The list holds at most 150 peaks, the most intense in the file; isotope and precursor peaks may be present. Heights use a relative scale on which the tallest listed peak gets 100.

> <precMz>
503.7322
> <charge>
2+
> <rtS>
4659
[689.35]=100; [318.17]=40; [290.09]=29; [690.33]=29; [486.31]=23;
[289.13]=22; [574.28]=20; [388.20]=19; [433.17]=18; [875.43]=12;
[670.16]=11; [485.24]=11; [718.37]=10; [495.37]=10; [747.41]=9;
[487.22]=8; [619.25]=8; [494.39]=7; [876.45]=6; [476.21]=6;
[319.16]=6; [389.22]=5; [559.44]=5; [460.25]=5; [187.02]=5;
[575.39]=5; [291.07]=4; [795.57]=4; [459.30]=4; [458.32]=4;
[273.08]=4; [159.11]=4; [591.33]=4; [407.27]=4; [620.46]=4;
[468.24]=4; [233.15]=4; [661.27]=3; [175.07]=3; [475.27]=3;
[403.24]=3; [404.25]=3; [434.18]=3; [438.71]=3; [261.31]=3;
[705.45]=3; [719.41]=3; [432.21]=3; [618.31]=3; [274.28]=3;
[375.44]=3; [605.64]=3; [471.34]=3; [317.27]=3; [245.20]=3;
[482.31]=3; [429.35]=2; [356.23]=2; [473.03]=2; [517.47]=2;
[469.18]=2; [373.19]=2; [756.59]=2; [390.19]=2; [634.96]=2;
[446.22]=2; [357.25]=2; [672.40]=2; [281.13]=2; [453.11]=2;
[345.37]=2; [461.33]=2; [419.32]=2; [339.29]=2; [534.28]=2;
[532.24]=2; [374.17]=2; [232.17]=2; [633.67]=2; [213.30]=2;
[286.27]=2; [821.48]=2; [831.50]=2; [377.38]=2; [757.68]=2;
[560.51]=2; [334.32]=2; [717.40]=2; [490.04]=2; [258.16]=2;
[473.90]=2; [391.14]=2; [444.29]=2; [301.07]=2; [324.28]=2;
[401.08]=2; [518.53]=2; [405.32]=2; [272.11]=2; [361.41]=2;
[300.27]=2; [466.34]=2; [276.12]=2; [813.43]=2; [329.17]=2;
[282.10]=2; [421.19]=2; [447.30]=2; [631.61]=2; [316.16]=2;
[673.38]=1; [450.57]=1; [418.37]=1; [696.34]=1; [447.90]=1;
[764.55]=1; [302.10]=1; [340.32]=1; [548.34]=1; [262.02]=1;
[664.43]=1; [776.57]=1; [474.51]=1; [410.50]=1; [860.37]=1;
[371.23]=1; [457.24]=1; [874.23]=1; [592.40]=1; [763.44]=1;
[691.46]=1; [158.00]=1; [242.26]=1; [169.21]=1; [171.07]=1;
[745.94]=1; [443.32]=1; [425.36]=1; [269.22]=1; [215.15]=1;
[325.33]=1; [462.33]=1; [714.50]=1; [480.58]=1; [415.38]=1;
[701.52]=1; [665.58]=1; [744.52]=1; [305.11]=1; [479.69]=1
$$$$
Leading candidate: MWDWVGGR
Reliability: 0.99
Modifications: none; Elemental formula: C46H63N13O11S; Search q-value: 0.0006; Protein match: Glucose-6-phosphate isomerase (pgi, Q1CX51); Protein positions: 231-238; Specificity: one end was not made by the enzyme
Peaks accounted for: 159.11 = imm. W, 175.07 = y1, 289.13 = y3, 290.09 = a2, 318.17 = b2, 388.20 = y4, 389.22 = y4 iso1, 433.17 = b3, 434.18 = b3 iso1, 574.28 = y5, 575.39 = y5 iso1, 619.25 = b4, 689.35 = y6, 690.33 = y6 iso1, 718.37 = b5, 719.41 = b5 iso1, 875.43 = y7, 876.45 = y7 iso1

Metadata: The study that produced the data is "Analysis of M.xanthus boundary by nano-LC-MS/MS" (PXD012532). The analysed material came from Myxococcus xanthus DK 1622. Sample conditions: strain: DK1622; material: colony cells from interaction zone; medium: CTT agar (1.5%); pairing: wild type with wild type (non-boundary); genotype: wild type. Proteolysis was carried out with trypsin. Tandem mass spectra were obtained on LTQ Orbitrap Velos by means of CID fragmentation. Fragments were measured at unit resolution, so match them within 0.5 m/z.